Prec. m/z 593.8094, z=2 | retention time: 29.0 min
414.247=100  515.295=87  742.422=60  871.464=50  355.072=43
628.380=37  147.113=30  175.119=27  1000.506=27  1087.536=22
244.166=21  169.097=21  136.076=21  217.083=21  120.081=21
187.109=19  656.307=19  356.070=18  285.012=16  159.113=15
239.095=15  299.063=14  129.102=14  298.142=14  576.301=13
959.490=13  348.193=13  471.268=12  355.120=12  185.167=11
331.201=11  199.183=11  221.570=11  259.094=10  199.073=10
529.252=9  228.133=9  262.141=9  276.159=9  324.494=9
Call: VSEENLTPAAR (confidence 0.99)
Modifications: none | Precursor mass error: +4.4 ppm | Intensity explained: 59% | Bond coverage: 8 of 10 | Cleavage: one end was not made by the enzyme | Order taken from the database: P8-A10
Peak assignments:
- 414.247: y4
- 515.295: y5
- 742.422: y7
- 871.464: y8
- 628.380: y6
- 175.119: y1
- 1000.506: y9
- 1087.536: y10
- 169.097: b2-H2O
- 217.083: SE internal
- 187.109: b2
- 159.113: a2
- 298.142: b3-H2O
- 259.094: EE internal
- 199.073: SE-H2O internal
- 228.133: NL internal

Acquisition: Proteins were cut into peptides with trypsin. The data come from Orbitrap Fusion Lumos.